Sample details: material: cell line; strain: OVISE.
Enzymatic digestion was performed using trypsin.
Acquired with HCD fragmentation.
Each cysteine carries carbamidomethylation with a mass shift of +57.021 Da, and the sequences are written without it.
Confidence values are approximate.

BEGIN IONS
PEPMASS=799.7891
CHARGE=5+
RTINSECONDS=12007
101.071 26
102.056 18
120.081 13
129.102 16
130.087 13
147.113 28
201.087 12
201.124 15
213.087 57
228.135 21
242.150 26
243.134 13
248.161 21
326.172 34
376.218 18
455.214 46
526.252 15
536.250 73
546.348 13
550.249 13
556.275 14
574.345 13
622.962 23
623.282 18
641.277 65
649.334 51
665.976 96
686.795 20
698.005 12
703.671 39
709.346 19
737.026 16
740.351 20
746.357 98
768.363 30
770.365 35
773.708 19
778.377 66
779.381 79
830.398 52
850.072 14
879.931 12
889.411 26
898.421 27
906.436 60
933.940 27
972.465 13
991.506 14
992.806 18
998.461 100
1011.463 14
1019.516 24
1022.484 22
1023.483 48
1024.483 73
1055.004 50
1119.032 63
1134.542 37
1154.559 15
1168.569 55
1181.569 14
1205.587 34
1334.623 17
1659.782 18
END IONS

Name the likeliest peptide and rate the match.
SRNPTPDQKREDDQGAAEIQVPDLEADLQELCQTK
How sure: 99%

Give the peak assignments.
mz,ion
101.071,imm Q
102.056,imm E
129.102,y1-18
130.087,y1-17
147.113,y1
201.087,internal AE
213.087,internal PD
228.135,internal QV
242.150,internal IQ
243.134,internal EI
248.161,y2
326.172,internal PDL
376.218,y3
455.214,internal PDLE
526.252,internal PDLEA
536.250,y4
622.962,b17(3+)
641.277,internal PDLEAD
649.334,y5
665.976,b18(3+)
703.671,b19(3+)
746.357,b20(3+)
768.363,b7
770.365,b13(2+)
778.377,y6
779.381,b21(3+)
830.398,y14(2+)
850.072,b23(3+)
879.931,y15(2+)
889.411,y7-17
898.421,b16(2+)
906.436,y7
933.940,b17(2+)
991.506,y17-18(2+)
992.806,b27(3+)
998.461,b18(2+)
1019.516,y8
1055.004,b19(2+)
1119.032,b20(2+)
1134.542,y9
1168.569,b21(2+)
1205.587,y10
1334.623,y11
1659.782,y14

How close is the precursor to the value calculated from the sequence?
The error is +2.9 ppm relative to the theoretical m/z of 799.7868.

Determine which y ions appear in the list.
y1, y2, y3, y4, y5, y6, y7, y8, y9, y10, y11, y14 and y15.

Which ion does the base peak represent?
At m/z 998.461 the ion is b18(2+), which denotes the first 18 residues (SRNPTPDQKREDDQGAAE), charge 2+.

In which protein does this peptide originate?
X antigen family member 2 (XAGE2, Q96GT9), residues 43 to 77.